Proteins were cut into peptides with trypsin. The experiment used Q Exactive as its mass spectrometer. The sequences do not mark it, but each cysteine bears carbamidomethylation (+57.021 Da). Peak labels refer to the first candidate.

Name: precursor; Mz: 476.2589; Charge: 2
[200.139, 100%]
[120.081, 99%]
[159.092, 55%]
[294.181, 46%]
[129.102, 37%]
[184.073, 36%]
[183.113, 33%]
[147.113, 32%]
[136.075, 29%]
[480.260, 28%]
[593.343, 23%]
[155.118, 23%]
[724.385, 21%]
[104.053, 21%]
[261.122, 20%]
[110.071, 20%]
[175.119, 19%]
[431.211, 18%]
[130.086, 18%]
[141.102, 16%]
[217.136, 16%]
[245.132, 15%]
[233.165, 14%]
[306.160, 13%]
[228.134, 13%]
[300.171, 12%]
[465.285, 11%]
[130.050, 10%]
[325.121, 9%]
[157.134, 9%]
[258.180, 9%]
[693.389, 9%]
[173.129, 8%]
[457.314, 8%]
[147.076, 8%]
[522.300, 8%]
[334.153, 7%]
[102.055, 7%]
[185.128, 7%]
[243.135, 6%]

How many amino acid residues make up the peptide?
7 residues in total.

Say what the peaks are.
immonium M: 104.05
immonium F: 120.08
y1-H2O: 129.10
y1-NH3: 130.09
y1: 147.11
immonium W: 159.09
a2: 200.14
int(LM-CO): 217.14
b2: 228.13
int(LM): 245.13
y2: 294.18
int(LW): 300.17
int(WF-CO): 306.16
int(WF): 334.15
int(MLW): 431.21
y3: 480.26
y4: 593.34
y5: 724.39

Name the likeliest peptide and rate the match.
NLMLWFK (0.99)

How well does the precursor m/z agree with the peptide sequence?
The error is -1.6 ppm relative to the theoretical m/z of 476.2597.

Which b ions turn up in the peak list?
b2.

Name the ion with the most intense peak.
The signal at m/z 200.139 is annotated a2: the first 2 residues (NL), charge 1+, minus CO.

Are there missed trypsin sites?
Missed cleavages: none.